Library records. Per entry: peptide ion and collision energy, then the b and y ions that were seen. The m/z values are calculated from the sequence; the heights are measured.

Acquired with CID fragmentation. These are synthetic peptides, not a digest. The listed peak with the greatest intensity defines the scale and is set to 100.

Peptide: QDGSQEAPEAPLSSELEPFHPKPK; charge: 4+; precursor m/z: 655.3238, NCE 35
490.272: 4 y8^2
516.205: 2 b5
535.959: 25 y14^3
546.814: 2 y9^2
559.638: 6 y15^3
606.372: 7 y5
611.335: 2 y10^2
635.004: 100 y17^3
645.247: 13 b6
698.367: 9 y12^2
716.285: 14 b7
754.909: 2 y13^2
803.435: 42 y14^2
838.954: 4 y15^2
850.493: 2 y7
903.475: 5 y16^2
942.380: 5 b9
952.002: 62 y17^2
1013.417: 6 b10

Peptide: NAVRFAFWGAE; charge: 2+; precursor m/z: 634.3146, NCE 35
219.098: 2 y2
276.119: 7 y3
285.156: 2 b3
441.257: 6 b4
462.198: 21 y4
496.759: 2 b8^2
525.269: 13 b9^2
541.775: 2 y9^2
560.788: 100 b10^2
577.293: 2 y10^2
588.325: 3 b5
609.267: 18 y5
659.362: 18 b6
680.304: 2 y6
806.431: 26 b7
827.372: 4 y7
983.473: 7 y8
992.510: 28 b8
1049.532: 6 b9
1082.542: 3 y9
1120.569: 17 b10

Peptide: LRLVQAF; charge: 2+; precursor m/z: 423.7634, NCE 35
166.086: 61 y1
237.123: 46 y2
270.192: 7 b2
305.705: 3 b5^2
341.224: 36 b6^2
365.182: 19 y3
383.277: 2 b3
464.250: 1 y4
482.345: 30 b4
577.334: 7 y5
610.404: 69 b5
681.441: 100 b6

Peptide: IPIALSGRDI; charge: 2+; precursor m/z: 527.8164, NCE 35
211.144: 41 b2
247.129: 6 y2
274.145: 1 y5^2
324.228: 22 b3
395.265: 19 b4
403.230: 2 y3
422.748: 4 y8^2
460.251: 21 y4
462.269: 16 b9^2
471.274: 100 y9^2
508.349: 24 b5
547.283: 31 y5
595.381: 5 b6
660.367: 30 y6
731.405: 57 y7
808.504: 6 b8
844.489: 82 y8
941.541: 18 y9

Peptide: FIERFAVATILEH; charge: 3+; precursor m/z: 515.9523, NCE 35
156.077: 12 y1
256.147: 4 y4^2
261.160: 27 b2
273.655: 4 b4^2
285.119: 18 y2
306.671: 20 y5^2
342.190: 24 y6^2
347.190: 4 b5^2
382.708: 73 b6^2
390.202: 4 b3
391.724: 10 y7^2
398.203: 100 y3
427.243: 2 y8^2
432.242: 80 b7^2
467.761: 63 b8^2
500.777: 8 y9^2
511.287: 2 y4
546.303: 8 b4
574.827: 27 b10^2
578.827: 4 y10^2
612.335: 100 y5
631.369: 14 b11^2
643.349: 73 y11^2
683.372: 90 y6
693.372: 6 b5
695.890: 8 b12^2
699.891: 8 y12^2
764.409: 90 b6
782.441: 20 y7
863.477: 49 b7
934.515: 16 b8
1035.562: 6 b9

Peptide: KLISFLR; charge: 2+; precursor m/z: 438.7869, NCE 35
175.119: 4 y1
242.186: 9 b2
288.203: 2 y2
355.270: 7 b3
522.303: 34 y4
589.371: 1 b5
635.388: 100 y5
702.455: 3 b6
748.472: 92 y6